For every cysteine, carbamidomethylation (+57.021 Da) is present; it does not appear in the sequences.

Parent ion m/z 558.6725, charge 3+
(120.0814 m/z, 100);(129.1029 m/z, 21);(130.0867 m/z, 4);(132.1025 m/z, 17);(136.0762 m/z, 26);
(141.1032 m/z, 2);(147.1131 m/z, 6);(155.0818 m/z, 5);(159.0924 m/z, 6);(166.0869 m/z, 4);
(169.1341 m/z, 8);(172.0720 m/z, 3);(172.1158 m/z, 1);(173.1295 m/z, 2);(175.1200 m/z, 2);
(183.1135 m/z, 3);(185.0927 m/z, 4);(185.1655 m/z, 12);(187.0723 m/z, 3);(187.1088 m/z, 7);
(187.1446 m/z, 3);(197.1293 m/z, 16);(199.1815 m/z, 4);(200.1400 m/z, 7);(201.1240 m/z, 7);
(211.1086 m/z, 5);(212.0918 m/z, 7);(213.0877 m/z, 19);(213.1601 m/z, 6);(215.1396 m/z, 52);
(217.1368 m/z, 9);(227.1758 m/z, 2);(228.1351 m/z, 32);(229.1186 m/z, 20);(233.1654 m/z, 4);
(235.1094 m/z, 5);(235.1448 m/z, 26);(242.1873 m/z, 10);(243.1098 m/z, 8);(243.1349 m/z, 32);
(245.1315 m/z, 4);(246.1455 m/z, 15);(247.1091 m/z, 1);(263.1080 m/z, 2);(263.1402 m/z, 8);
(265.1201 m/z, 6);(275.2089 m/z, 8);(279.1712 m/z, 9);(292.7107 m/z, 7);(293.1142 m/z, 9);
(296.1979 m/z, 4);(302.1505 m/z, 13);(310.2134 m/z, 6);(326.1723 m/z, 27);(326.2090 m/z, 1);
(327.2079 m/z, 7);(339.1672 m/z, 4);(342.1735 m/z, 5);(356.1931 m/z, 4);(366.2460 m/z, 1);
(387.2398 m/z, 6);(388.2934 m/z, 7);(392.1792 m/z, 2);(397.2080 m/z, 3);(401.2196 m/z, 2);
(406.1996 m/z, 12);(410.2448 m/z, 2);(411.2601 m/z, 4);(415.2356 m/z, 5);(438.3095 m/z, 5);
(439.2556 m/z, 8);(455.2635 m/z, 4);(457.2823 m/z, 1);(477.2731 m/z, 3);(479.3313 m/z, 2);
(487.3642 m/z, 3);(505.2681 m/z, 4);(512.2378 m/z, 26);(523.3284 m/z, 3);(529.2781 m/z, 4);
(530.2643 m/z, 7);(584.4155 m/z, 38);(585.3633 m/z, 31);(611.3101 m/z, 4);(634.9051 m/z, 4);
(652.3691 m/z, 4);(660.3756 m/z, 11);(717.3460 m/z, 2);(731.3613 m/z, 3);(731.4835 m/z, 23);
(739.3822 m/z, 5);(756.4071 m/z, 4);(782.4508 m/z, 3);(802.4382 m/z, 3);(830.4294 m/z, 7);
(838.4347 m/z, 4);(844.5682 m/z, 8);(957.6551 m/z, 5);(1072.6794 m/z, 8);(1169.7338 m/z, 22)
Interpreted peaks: 120.0814: Imm-F; 129.1029: y1-H2O; 130.0867: y1-NH3; 136.0762: Imm-Y; 147.1131: y1; 169.1341: internal-VP-CO; 185.0927: internal-PD-CO; 185.1655: internal-VL-CO; 197.1293: internal-VP; 199.1815: internal-LL-CO; 201.1240: internal-DL-CO; 213.0877: internal-PD; 213.1601: internal-VL; 215.1396: a2; 227.1758: internal-LL; 229.1186: internal-DL; 235.1448: internal-YV-CO; 242.1873: internal-LK; 243.1349: b2; 245.1315: internal-FP; 263.1402: internal-YV; 265.1201: internal-EY-CO; 275.2089: y2; 292.7107: y5++; 293.1142: internal-EY; 310.2134: internal-PVL; 326.1723: internal-PDL; 366.2460: y6++; 388.2934: y3; 406.1996: b3; 438.3095: internal-PVLK; 439.2556: internal-PDLL; 457.2823: internal-LFPV; 477.2731: a4; 479.3313: y8++; 487.3642: y4; 505.2681: b4; 584.4155: y5; 634.9051: y11++; 717.3460: b6; 731.4835: y6; 802.4382: a7; 830.4294: b7; 844.5682: y7; 957.6551: y8; 1072.6794: y9; 1169.7338: y10
Rank 1: LEYVPDLLFPVLKK, 99%
Cleavages seen: 12 of 13 | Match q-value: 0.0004 | From protein: Uncharacterized protein (NEMVEDRAFT_v1g246737, A7SQB5) | Species: Nematostella vectensis | Termini: one end was not made by the enzyme

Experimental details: Sample from Nematostella vectensis. The study asks how abiotic stress affects venom (toxin) production in the sea anemone Nematostella vectensis from populations along a latitudinal cline. For proteomics, female polyps from a Massachusetts and a North Carolina population were exposed to a combined stress (heat, salinity, UV) or kept at control conditions, and their proteomes were compared by label-free quantification, with control and stress samples run in pairs and technical triplicates. Sample conditions: material: whole polyps (3 females pooled); strain: North Carolina population; treatment: control (20 °C, normal conditions). Enzymatic digestion was performed using trypsin. Instrument: Q Exactive (fragmentation by HCD).